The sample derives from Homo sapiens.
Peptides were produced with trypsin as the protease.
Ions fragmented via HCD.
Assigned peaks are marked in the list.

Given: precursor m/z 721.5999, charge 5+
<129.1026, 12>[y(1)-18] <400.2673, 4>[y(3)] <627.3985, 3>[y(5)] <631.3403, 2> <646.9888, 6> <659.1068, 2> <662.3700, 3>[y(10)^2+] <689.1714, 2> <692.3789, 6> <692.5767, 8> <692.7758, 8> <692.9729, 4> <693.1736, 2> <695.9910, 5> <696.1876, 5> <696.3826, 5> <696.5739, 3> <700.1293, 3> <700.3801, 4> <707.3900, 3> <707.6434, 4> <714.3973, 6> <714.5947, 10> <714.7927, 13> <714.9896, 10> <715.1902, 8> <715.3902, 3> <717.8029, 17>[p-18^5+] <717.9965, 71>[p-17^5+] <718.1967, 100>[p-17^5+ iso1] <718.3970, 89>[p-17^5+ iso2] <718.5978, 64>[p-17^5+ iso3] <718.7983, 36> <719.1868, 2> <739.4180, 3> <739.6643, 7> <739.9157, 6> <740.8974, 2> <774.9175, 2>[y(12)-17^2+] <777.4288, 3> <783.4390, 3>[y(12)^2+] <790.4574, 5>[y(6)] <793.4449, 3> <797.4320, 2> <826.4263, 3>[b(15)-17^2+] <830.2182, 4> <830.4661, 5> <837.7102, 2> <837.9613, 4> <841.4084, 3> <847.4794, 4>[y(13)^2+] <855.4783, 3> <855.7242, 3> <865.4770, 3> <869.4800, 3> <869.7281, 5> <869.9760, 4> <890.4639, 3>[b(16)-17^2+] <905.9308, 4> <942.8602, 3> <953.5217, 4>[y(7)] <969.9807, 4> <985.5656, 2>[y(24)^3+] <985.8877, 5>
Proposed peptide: QGTFSKPGGYRLFTQKLQELKNKYYQVPRK via the M+1 peak
Probability: 85%
Also possible: none of these (confidence 15%)
Mods: none
Chemical formula: C166H260N46O44
Monoisotopic mass: 3601.9522 Da
Intensity explained: 61%
Precursor neutral mass: 3602.963 Da (M+1 peak)
Order not shown by the fragments: Q1-K6, P7-L17, E19-L20, K21-K23, Q26-V27, P28-K30